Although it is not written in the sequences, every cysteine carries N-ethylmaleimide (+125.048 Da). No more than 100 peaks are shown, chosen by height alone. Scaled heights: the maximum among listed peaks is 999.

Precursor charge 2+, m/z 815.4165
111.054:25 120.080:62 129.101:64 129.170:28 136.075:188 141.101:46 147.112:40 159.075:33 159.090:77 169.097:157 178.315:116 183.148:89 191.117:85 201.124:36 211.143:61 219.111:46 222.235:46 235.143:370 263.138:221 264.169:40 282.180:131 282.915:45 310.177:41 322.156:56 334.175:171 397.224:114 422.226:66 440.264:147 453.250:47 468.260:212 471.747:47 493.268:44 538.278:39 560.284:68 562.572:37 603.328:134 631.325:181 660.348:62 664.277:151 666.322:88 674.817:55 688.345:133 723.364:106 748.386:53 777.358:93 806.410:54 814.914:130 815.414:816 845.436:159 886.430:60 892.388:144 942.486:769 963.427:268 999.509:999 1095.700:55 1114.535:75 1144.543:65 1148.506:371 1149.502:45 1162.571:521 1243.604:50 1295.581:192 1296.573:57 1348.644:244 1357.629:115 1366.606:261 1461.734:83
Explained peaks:
147.112	y(1) +K
422.226	y(4) +STS
748.386	y(8)
845.436	y(9) +P
942.486	y(10) +P
471.747	y(10) 2+
999.509	y(11) +G
1162.571	y(12) +Y
1348.644	y(13) +W
1461.734	y(14) +I
169.097	b(2) +AP
282.180	b(3) +I
468.260	b(4) +W
631.325	b(5) +Y
688.345	b(6) +G
129.101	y(1)-H2O
666.322	y(13)-NH3 2+
264.169	b(3)-H2O
141.101	a(2)
440.264	a(4)
603.328	a(5)
660.348	a(6)
806.410	parent-H2O 2+
815.414	parent 2+
159.075	internal SA
183.148	internal PI-CO
211.143	internal PI
397.224	internal PIW
560.284	internal PIWY
136.075	immonium Y
159.090	immonium W
Possible peptides:
* APIWYGPPPSAASTSK [0.99]
PTMs: none | Chemical formula: C76H112N18O22 | Mass error: -0.9 ppm | Explained intensity: 61% | Bonds covered: 9 of 15 | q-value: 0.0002 | Protein match: Uncharacterized protein (FGENESH: predicted gene_6.138, A0A0K3CFR7) | Residues: 124-139 | Species: Rhodotorula toruloides | Neutral mass: 1628.818 Da | Order not fixed by the main ion series: A1-P2, P9-A12, S13-S15

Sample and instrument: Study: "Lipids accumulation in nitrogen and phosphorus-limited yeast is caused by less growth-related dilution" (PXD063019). Organisms in this study: Yarrowia lipolytica and Rhodotorula toruloides. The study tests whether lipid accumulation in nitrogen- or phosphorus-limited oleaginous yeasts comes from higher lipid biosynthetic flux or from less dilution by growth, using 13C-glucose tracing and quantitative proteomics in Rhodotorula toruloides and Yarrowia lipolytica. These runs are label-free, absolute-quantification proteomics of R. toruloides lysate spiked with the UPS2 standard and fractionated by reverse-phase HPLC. Proteolysis: trypsin. Ions fragmented via HCD.